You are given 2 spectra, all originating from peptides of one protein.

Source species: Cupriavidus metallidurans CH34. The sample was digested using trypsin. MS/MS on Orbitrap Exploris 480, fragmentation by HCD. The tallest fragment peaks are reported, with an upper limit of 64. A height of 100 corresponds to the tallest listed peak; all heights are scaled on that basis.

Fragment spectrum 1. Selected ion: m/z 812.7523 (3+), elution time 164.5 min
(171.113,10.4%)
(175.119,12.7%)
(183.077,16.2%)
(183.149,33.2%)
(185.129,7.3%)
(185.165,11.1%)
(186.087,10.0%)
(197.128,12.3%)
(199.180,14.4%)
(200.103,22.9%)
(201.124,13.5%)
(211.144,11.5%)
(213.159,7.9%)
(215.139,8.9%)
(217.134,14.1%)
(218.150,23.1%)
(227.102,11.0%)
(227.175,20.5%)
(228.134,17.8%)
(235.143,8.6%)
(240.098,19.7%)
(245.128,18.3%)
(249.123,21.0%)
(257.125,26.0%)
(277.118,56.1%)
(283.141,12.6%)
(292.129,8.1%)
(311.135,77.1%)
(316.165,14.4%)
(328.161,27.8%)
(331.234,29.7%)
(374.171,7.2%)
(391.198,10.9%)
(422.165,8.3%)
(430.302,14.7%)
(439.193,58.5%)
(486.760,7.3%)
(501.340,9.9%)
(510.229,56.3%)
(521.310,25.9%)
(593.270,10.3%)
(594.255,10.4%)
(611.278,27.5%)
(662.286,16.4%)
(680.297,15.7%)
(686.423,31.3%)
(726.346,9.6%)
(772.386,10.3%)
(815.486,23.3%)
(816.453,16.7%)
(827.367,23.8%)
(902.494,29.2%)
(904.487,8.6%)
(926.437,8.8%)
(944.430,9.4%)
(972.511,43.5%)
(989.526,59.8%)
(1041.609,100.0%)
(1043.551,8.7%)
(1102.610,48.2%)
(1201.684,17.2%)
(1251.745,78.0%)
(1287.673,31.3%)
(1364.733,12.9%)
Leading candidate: [Gln->pyro-Glu]-QAQQATSFVQYVLSSEGQAVLAK (0.99)
Interpreted peaks: 311.135 b3, 989.526 y10, 439.193 b4, 510.229 b5, 1102.610 y11, 686.423 y7, 331.234 y3, 902.494 y9, 328.161 AQQ internal, 611.278 b6, 257.125 QQ internal, 827.367 b8-18, 218.150 y2, 200.103 AQ internal, 228.134 VQ internal, 1201.684 y12, 183.077 b2, 680.297 b7-18, 430.302 y4, 201.124 y2-17, 1364.733 y13, 283.141 a3, 185.165 VL-28 internal, 391.198 VQY internal, 171.113 AV internal, 594.255 b6-17, 593.270 b6-18, 186.087 GQ internal, 501.340 y5, 926.437 b9-18, 904.487 y17-18^2, 422.165 b4-17, 292.129 QY internal, 213.159 VL internal, 185.129 LA internal

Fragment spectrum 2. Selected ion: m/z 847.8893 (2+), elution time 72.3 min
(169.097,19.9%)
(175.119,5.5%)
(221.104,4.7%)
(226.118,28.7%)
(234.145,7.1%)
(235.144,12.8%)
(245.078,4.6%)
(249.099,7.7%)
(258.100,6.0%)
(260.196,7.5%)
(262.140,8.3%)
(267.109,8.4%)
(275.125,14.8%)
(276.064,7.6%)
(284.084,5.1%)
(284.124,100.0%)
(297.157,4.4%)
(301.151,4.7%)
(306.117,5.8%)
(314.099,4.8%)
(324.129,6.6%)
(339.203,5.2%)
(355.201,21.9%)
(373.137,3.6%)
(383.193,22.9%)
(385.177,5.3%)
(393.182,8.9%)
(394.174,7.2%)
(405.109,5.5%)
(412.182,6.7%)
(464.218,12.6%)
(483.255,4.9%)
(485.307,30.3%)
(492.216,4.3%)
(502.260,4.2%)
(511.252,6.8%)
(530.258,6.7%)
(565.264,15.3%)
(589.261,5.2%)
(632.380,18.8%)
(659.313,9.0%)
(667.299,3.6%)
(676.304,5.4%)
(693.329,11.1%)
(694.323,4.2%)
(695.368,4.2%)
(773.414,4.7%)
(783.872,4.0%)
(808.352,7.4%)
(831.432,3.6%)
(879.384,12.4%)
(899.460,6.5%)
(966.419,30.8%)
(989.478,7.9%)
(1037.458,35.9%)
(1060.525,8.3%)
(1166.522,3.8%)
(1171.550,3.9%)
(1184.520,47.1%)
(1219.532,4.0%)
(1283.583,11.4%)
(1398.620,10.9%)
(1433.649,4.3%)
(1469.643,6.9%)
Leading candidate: GAPADVFASADQTAMDK (0.99)
Interpreted peaks: 284.124 PAD internal, 1184.520 y11, 1037.458 y10, 966.419 y9, 226.118 b3, 383.193 PADV internal, 169.097 AP internal, 565.264 y5, 464.218 y4, 879.384 y8, 1283.583 y12, 693.329 y6, 1398.620 y13, 393.182 y3, 262.140 y2, 808.352 y7, 394.174 b5-18, 1469.643 y14, 511.252 b6, 530.258 PADVF internal, 412.182 b5, 676.304 y6-17, 483.255 a6, 301.151 QTA internal, 297.157 b4, 1433.649 b15, 1166.522 y11-18

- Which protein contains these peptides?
  Molybdate transporter subunit periplasmic-binding component of ABC superfamily (modA, Q1LQW9).

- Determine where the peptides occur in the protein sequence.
  GAPADVFASADQTAMDK (78-94), QAQQATSFVQYVLSSEGQAVLAK (230-252).

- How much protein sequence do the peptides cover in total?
  Covered: 40 of 258 residues = 16%.